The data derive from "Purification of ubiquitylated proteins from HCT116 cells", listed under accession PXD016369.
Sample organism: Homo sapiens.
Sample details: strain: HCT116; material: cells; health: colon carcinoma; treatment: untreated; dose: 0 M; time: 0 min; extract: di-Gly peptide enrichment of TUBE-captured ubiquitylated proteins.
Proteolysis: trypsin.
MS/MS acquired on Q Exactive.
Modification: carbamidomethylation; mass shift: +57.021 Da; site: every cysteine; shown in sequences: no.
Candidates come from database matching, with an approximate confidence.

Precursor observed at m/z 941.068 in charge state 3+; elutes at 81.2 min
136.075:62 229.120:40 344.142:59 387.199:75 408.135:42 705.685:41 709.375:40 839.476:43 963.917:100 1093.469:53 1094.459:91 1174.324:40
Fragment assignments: {"387.199": "y3", "839.476": "y6", "1093.469": "y18++", "229.120": "b2", "344.142": "b3", "136.075": "imm(Y)"}
Peptide call: VEDYEPYPDDGM(+15.99)GYGDYPK(+114.04)LPDR [60%]
Observed mass: 2820.182 Da